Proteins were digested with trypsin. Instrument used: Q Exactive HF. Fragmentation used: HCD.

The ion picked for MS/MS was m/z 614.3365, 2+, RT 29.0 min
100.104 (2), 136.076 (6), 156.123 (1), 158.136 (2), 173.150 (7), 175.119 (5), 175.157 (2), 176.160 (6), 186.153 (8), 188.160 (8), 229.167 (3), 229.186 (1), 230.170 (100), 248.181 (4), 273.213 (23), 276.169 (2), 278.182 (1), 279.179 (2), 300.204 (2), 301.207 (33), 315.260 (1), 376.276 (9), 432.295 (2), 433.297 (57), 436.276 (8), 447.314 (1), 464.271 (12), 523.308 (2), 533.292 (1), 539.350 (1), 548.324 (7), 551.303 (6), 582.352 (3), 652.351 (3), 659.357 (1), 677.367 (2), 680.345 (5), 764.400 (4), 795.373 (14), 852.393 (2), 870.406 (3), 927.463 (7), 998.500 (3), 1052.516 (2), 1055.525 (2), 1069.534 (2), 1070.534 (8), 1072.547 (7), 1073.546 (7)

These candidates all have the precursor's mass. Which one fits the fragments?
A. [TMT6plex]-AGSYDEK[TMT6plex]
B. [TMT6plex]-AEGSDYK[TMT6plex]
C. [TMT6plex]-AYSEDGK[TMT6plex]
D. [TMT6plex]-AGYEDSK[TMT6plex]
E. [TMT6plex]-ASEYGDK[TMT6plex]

Option C: [TMT6plex]-AYSEDGK[TMT6plex].

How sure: confident
Fragment annotation: cleaved tag at 230.170 | y2 at 433.297 | b1 at 301.207 | a1 at 273.213 | b5 at 795.373 | b2 at 464.271 | y1 at 376.276 | a2 at 436.276 | y3 at 548.324 | y6 at 927.463 | b3 at 551.303 | Imm-Y at 136.076 | b4 at 680.345 | y5 at 764.400 | a4 at 652.351 | a3 at 523.308 | y4 at 677.367 | b6 at 852.393 | b3-H2O at 533.292 | y4-H2O at 659.357